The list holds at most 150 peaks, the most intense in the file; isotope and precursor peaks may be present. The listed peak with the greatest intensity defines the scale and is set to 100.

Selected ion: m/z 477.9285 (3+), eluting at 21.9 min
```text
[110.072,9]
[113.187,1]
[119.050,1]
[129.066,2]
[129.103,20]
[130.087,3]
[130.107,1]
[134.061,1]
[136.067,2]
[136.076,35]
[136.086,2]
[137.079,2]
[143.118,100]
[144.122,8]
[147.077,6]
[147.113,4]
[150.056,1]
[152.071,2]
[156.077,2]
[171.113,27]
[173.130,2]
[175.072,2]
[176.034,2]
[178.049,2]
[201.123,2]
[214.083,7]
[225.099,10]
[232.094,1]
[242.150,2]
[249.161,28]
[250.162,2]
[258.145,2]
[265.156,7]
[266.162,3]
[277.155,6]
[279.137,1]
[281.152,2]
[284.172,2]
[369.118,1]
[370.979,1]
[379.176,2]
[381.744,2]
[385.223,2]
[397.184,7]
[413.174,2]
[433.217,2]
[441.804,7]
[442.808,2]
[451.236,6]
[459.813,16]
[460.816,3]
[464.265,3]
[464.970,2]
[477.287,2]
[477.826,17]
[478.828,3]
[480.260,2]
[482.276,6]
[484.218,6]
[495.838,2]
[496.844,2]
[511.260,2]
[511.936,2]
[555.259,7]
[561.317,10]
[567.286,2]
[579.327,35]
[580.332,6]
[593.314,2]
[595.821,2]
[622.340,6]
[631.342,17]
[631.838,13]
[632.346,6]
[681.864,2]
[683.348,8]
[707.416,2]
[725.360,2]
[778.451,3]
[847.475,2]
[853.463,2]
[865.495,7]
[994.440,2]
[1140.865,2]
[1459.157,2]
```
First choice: GIATSHSAKPPTHK, probability 0.99
Mods: none; Mass error: +0.5 ppm; Intensity explained: 58%; Bond coverage: 10 of 13; From protein: StAR-related lipid transfer protein 3 (STARD3, Q14849); Residues: 364-377; Organism: Homo sapiens; Measured neutral mass: 1430.764 Da
Fragment annotation: imm(H) = 110.072, y1-H2O = 129.103, y1-NH3 = 130.087, y1-H2O iso1 = 130.107, a2 = 143.118, a2 iso1 = 144.122, y1 = 147.113, b2 = 171.113, internal SH = 225.099, b3 = 242.150, y2-H2O = 266.162, y2 = 284.172, y3 = 385.223, internal ATSH = 397.184, y4-H2O = 464.265, y4 = 482.276, y5-H2O = 561.317, b6 = 567.286, y5 = 579.327, y5 iso1 = 580.332, y11++ = 595.821, y12-H2O++ = 622.340, y12++ = 631.342, y12++ iso1 = 631.838, y12++ iso2 = 632.346, y6 = 707.416, b8 = 725.360, y7 = 778.451, y8-H2O = 847.475, b9 = 853.463, y8 = 865.495

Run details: Sample source (organism): Homo sapiens. Fragmentation type: HCD.